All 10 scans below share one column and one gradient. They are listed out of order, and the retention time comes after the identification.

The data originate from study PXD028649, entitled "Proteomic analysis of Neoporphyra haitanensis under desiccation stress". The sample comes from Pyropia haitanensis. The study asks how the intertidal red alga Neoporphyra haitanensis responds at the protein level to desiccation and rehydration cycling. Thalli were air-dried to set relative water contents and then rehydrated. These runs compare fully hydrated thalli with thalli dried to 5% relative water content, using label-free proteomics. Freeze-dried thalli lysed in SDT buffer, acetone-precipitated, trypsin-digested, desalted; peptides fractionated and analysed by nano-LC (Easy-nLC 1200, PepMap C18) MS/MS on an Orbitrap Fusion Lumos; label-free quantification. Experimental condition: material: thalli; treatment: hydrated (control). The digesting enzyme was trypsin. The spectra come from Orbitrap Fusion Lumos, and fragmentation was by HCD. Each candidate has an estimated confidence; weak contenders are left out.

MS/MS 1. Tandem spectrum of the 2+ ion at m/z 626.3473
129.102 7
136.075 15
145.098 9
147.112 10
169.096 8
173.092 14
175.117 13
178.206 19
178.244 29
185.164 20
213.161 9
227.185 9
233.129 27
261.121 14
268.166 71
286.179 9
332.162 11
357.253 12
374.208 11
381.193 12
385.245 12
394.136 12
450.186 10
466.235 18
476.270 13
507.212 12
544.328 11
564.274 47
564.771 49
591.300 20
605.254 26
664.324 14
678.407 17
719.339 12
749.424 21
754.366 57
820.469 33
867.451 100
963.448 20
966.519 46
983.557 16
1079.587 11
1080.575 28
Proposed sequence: ATLVIYDDLTK
P(correct): 99%
Also possible: none
Interpreted peaks: 129.102 y1-18, 136.075 imm(Y), 145.098 a2, 147.112 y1, 173.092 b2, 185.164 LV-28 internal, 213.161 LV internal, 268.166 b3-18, 286.179 b3, 357.253 a4, 385.245 b4, 476.270 y4, 507.212 IYDD internal, 591.300 y5, 754.366 y6, 867.451 y7, 966.519 y8, 1079.587 y9
RT: 44.5 min

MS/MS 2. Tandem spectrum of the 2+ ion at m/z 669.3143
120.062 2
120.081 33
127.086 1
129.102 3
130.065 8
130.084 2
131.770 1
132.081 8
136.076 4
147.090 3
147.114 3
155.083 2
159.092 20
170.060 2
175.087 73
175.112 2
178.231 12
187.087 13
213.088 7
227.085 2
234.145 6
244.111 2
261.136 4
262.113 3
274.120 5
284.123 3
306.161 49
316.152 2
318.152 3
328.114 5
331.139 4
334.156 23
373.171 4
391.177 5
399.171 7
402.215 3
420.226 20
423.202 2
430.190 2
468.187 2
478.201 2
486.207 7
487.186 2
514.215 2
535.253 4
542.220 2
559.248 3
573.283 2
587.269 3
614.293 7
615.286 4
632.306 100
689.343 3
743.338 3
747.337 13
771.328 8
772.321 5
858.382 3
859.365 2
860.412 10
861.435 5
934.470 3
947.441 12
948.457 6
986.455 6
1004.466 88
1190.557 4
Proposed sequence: FWGSLDPDWSK
P(correct): 99%
Also possible: none
Interpreted peaks: 120.081 imm(F), 129.102 y1-18, 130.084 y1-17, 147.114 y1, 159.092 imm(W), 213.088 DP internal, 234.145 y2, 244.111 WG internal, 274.120 WS internal, 306.161 a2, 316.152 SLD internal, 328.114 DPD internal, 331.139 WGS internal, 334.156 b2, 373.171 b3-18, 391.177 b3, 402.215 y3-18, 420.226 y3, 478.201 b4, 535.253 y4, 573.283 b5-18, 587.269 y10-17(2+), 614.293 y5-18, 615.286 y5-17, 632.306 y5, 747.337 y6, 860.412 y7, 947.441 y8, 986.455 y9-18, 1004.466 y9, 1190.557 y10
RT: 49.4 min

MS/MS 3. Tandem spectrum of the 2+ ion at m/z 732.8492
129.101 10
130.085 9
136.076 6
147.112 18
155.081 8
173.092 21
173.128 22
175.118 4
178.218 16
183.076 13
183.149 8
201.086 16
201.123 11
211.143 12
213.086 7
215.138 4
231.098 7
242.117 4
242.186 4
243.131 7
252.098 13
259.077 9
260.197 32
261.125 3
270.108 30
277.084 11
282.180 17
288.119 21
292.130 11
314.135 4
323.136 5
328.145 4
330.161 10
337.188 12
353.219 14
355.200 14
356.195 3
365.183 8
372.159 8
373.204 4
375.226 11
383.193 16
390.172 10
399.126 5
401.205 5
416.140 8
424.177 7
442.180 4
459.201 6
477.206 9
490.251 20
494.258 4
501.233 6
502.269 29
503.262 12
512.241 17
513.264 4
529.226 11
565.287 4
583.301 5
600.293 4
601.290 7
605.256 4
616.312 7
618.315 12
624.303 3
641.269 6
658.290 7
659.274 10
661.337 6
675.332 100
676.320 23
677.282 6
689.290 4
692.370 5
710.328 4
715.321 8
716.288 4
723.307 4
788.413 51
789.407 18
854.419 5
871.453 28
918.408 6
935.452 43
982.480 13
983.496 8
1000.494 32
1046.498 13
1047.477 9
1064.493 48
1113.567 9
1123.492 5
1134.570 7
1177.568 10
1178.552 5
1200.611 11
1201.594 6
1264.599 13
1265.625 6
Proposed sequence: EASLEM(ox)LGQDDIK
P(correct): 99%
Also possible: none
Interpreted peaks: 129.101 y1-18, 130.085 y1-17, 147.112 y1, 173.092 a2, 173.128 SL-28 internal, 183.076 b2-18, 201.086 b2, 201.123 SL internal, 242.186 y2-18, 259.077 EM(ox)-18 internal, 260.197 y2, 261.125 M(ox)L internal, 270.108 b3-18, 277.084 EM(ox) internal, 288.119 b3, 372.159 LEM(ox)-18 internal, 375.226 y3, 383.193 b4-18, 390.172 LEM(ox) internal, 401.205 b4, 416.140 GQDD internal, 490.251 y4, 512.241 b5-18, 600.293 y5-18, 601.290 y5-17, 618.315 y5, 624.303 y11-17(2+), 659.274 b6-18, 675.332 y6, 677.282 b6, 788.413 y7, 871.453 y8-64, 935.452 y8, 1000.494 y9-64, 1046.498 y9-18, 1047.477 y9-17, 1064.493 y9, 1177.568 y10, 1200.611 y11-64, 1264.599 y11
RT: 30.9 min

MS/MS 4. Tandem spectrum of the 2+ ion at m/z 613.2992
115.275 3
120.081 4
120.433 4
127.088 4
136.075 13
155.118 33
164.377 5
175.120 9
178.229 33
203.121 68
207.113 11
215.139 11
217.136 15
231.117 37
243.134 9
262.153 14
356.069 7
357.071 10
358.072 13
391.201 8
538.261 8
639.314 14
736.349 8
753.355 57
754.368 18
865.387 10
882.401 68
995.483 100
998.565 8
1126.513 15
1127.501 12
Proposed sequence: VMLENTFESR
P(correct): 99%
Also possible: none
Interpreted peaks: 120.081 imm(F), 175.120 y1, 203.121 a2, 215.139 LE-28 internal, 231.117 b2, 243.134 LE internal, 262.153 y2, 538.261 y4, 639.314 y5, 753.355 y6, 882.401 y7, 995.483 y8
RT: 29.8 min

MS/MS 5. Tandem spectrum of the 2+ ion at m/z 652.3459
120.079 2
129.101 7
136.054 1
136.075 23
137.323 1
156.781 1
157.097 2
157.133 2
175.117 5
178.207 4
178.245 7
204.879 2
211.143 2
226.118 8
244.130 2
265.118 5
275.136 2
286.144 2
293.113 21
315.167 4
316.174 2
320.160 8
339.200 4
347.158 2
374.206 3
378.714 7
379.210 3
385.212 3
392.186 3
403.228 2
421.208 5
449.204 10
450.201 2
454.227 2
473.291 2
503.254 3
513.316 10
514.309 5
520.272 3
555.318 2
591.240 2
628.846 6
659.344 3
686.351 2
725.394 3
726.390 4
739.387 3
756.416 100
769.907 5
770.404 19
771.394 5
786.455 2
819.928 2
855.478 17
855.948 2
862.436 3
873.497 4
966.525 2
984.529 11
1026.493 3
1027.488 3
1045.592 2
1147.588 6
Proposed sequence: GVYEVPWANIR
P(correct): 99%
Also possible: none
Interpreted peaks: 129.101 a2, 136.075 imm(Y), 157.097 b2, 175.117 y1, 265.118 YE-28 internal, 293.113 YE internal, 320.160 b3, 378.714 y6(2+), 421.208 a4, 449.204 b4, 473.291 y4, 739.387 y6-17, 756.416 y6, 855.478 y7, 966.525 y8-18, 984.529 y8, 1147.588 y9
RT: 48.6 min

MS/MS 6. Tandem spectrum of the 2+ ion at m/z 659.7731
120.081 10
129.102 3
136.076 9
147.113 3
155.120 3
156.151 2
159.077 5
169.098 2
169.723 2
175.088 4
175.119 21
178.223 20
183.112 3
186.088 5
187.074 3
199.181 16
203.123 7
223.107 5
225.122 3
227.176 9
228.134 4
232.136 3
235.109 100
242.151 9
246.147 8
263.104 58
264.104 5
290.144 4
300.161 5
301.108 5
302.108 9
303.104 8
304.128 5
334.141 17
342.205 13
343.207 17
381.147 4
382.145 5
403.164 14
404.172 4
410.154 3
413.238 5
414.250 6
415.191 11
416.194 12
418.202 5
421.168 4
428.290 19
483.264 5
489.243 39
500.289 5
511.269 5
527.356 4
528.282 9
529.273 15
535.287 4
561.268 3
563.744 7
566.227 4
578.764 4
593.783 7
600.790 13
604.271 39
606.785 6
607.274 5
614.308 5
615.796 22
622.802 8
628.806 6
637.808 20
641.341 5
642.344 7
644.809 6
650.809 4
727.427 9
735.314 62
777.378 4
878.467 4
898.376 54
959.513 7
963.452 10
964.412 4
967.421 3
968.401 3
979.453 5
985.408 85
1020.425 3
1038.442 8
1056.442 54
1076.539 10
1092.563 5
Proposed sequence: DFASYMDAQDR
P(correct): 99%
Also possible: none
Interpreted peaks: 120.081 imm(F), 136.076 imm(Y), 159.077 AS internal, 175.119 y1, 235.109 a2, 263.104 b2, 290.144 y2, 334.141 b3, 382.145 SYM internal, 403.164 b4-18, 418.202 y3, 421.168 b4, 489.243 y4, 566.227 b5-18, 604.271 y5, 735.314 y6, 898.376 y7, 985.408 y8, 1038.442 y9-18, 1056.442 y9
RT: 33.7 min

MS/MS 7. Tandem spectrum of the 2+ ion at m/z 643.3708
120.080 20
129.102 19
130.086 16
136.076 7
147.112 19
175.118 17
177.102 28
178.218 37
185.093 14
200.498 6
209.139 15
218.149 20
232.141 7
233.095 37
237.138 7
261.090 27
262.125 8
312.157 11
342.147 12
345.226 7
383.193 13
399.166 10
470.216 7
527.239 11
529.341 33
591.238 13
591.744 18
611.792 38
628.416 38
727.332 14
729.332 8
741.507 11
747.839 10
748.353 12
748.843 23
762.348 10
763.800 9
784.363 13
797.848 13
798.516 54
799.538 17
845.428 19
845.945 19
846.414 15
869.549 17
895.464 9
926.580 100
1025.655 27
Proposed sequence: EMVGAGLVAILGR
P(correct): 99%
Also possible: none
Interpreted peaks: 175.118 y1, 232.141 y2, 233.095 a2, 261.090 b2, 342.147 b3-18, 345.226 y3, 399.166 b4-18, 529.341 y5, 628.416 y6, 741.507 y7, 798.516 y8, 869.549 y9, 926.580 y10, 1025.655 y11
RT: 56.3 min

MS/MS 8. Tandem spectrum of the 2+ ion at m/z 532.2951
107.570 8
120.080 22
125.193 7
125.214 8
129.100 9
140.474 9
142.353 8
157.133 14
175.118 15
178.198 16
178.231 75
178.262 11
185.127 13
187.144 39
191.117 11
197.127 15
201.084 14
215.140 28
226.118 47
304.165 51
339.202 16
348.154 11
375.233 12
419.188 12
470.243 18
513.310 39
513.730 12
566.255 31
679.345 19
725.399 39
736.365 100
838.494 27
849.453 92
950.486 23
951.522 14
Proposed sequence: LTLGLFDER
P(correct): 99%
Also possible: none
Interpreted peaks: 120.080 imm(F), 175.118 y1, 187.144 a2, 197.127 b2-18, 215.140 b2, 304.165 y2, 419.188 y3, 566.255 y4, 679.345 y5, 736.365 y6, 849.453 y7, 950.486 y8
RT: 48.5 min

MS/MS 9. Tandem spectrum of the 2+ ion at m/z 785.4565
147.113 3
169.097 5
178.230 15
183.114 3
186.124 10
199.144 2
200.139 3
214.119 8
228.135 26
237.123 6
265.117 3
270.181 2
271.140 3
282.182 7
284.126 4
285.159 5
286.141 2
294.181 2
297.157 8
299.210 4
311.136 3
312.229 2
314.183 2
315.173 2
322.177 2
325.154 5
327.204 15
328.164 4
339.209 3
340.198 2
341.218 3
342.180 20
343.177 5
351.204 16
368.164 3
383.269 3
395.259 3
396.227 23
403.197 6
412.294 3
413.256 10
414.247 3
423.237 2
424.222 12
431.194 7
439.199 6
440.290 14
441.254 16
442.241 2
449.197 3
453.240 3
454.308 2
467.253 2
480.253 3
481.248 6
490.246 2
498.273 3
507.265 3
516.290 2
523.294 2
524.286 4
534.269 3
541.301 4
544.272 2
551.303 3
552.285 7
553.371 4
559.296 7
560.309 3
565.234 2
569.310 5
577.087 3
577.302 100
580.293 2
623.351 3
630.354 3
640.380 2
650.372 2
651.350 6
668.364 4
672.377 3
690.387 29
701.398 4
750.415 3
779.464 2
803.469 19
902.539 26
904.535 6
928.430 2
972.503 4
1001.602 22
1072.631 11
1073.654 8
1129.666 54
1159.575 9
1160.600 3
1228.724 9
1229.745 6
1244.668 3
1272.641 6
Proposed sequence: GGLNVGAVVILPEGFK
P(correct): 99%
Also possible: none
Interpreted peaks: 147.113 y1, 186.124 NV-28 internal, 199.144 VV internal, 200.139 a3, 214.119 NV internal, 228.135 b3, 270.181 AVV internal, 271.140 NVG internal, 284.126 PEG internal, 285.159 GLN internal, 294.181 y2, 312.229 VVI internal, 314.183 a4, 325.154 b4-17, 327.204 LNV internal, 342.180 b4, 351.204 y3, 383.269 AVVI internal, 413.256 a5, 423.237 b5-18, 424.222 b5-17, 431.194 PEGF internal, 441.254 b5, 480.253 y4, 481.248 b6-17, 498.273 b6, 551.303 b7-18, 552.285 b7-17, 559.296 y5-18, 569.310 b7, 577.302 y5, 640.380 a8, 650.372 b8-18, 651.350 b8-17, 668.364 b8, 672.377 y6-18, 690.387 y6, 750.415 b9-17, 803.469 y7, 902.539 y8, 1001.602 y9, 1072.631 y10, 1073.654 b12-17, 1129.666 y11, 1228.724 y12
RT: 55.3 min

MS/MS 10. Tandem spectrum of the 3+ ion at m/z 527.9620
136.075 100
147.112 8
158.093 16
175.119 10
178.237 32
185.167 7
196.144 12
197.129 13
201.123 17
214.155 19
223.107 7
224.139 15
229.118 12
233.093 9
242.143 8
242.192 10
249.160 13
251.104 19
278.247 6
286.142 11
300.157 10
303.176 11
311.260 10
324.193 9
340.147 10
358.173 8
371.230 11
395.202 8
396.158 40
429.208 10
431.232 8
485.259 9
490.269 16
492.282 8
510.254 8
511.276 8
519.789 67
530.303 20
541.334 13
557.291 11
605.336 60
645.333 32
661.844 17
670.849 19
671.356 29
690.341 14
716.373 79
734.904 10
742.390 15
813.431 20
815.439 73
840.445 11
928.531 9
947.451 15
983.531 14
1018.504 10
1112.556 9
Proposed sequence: LKEVEAVAHPIM(ox)TK
P(correct): 99%
Also possible: none
Interpreted peaks: 147.112 y1, 371.230 b3, 395.202 y3, 490.269 y4-18, 541.334 y5-64, 605.336 y5, 661.844 y12-18(2+), 670.849 y12(2+), 671.356 y12(2+) M+1, 734.904 y13(2+), 742.390 y6, 813.431 y7, 983.531 y9, 1112.556 y10
RT: 13.9 min